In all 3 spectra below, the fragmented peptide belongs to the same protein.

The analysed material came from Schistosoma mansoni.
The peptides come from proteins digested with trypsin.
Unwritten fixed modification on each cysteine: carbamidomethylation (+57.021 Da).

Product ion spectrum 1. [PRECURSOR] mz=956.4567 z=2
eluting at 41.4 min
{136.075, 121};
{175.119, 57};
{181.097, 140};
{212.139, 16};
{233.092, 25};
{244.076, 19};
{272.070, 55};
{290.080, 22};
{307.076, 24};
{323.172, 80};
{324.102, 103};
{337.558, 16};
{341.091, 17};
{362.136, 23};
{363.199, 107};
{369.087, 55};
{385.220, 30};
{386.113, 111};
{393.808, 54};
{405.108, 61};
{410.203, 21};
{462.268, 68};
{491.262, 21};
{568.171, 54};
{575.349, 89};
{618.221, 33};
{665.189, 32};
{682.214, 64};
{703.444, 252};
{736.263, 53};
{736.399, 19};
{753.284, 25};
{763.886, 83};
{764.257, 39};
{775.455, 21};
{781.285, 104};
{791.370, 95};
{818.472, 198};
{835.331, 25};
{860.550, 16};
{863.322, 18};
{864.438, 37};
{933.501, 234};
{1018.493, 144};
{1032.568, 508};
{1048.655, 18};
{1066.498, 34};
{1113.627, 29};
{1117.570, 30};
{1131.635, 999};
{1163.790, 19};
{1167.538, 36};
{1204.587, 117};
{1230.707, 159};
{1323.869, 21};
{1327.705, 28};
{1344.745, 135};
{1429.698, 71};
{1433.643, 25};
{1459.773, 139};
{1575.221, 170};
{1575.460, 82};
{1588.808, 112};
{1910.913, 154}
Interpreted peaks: 175.119 y1, 363.199 y3, 462.268 y4, 575.349 y5, 703.444 y6, 818.472 y7, 933.501 y8, 1032.568 y9, 1131.635 y10, 1230.707 y11, 1344.745 y12, 1459.773 y13, 1588.808 y14, 324.102 b2, 568.171 b4, 682.214 b5, 781.285 b6, 1113.627 y10-H2O, 665.189 b5-NH3, 764.257 b6-NH3, 863.322 b7-NH3, 753.284 a6, 272.070 int CE-H2O, 290.080 int CE, 405.108 int CED, 136.075 immonium Y
Best candidate: YCEDNVVVDDKLVTSR
Estimated confidence: 0.99
Alternative assignments: none close

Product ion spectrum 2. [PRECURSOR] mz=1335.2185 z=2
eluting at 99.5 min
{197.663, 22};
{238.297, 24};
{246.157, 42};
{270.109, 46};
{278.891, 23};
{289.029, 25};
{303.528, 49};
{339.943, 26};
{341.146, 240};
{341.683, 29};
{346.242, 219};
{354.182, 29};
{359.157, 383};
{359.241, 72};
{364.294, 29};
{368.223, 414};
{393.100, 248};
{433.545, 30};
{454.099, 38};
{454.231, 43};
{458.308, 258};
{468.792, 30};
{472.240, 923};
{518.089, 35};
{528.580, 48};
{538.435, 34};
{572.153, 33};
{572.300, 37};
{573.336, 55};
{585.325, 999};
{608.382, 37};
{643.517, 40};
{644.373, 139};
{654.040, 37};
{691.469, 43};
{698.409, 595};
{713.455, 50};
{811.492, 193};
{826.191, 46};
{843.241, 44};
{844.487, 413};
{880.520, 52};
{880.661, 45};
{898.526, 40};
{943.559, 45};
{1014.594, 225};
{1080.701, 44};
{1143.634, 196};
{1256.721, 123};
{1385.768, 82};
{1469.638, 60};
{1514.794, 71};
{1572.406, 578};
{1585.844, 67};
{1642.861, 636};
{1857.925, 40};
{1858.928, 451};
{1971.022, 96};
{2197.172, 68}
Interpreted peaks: 246.157 y2, 359.241 y3, 458.308 y4, 573.336 y5, 644.373 y6, 844.487 y8, 943.559 y9, 1014.594 y10, 1143.634 y11, 1256.721 y12, 1385.768 y13, 1514.794 y14, 1585.844 y15, 1642.861 y16, 1858.928 y18, 359.157 b4, 472.240 b5, 585.325 b6, 698.409 b7, 811.492 b8, 898.526 b9, 270.109 b3-H2O, 341.146 b4-H2O, 454.231 b5-H2O, 880.520 b9-H2O
Best candidate: (+42.01)-SASALLILSEGAEEIEAVTVADVLAR
Estimated confidence: 0.99
Alternative assignments: none close

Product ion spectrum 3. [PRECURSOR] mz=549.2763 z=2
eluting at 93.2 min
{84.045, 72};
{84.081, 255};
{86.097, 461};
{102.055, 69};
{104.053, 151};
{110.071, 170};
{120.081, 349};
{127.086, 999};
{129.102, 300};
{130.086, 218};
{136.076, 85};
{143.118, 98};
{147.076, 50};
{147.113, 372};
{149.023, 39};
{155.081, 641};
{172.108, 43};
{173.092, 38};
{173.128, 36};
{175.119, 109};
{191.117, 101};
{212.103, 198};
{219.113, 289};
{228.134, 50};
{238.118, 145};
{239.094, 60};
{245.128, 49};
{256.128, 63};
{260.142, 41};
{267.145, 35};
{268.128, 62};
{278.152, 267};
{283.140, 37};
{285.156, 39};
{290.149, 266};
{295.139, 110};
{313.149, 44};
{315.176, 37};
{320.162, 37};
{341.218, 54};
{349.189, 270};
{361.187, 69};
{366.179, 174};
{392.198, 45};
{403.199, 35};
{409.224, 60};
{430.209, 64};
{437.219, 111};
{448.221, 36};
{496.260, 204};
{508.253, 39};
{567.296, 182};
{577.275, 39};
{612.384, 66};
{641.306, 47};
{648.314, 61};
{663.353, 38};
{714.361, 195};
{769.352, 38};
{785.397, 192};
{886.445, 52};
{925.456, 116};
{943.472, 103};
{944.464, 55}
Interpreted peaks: 147.113 y1, 278.152 y2, 349.189 y3, 496.260 y4, 567.296 y5, 714.361 y6, 785.397 y7, 886.445 y8, 943.472 y9, 155.081 b2, 212.103 b3, 313.149 b4, 129.102 y1-H2O, 130.086 y1-NH3, 260.142 y2-H2O, 925.456 y9-H2O, 295.139 b4-H2O, 366.179 b5-H2O, 127.086 a2, 285.156 a4, 173.092 int TA, 191.117 int AF-CO, 219.113 int AF, 238.118 int PGT-H2O, 256.128 int PGT, 290.149 int AFA, 320.162 int TAF, 437.219 int AFAF, 84.081 immonium K-NH3, 104.053 immonium M, 120.081 immonium F
Best candidate: GPGTAFAFAMK
Estimated confidence: 0.99
Alternative assignments: none close

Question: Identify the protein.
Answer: Family C56 non-peptidase homologue (C56 family) (G4VDR4).

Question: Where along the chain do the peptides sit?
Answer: SASALLILSEGAEEIEAVTVADVLAR (2-27), YCEDNVVVDDKLVTSR (136-151), GPGTAFAFAMK (152-162).

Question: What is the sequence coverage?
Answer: Covered residues: 53/184 (29%).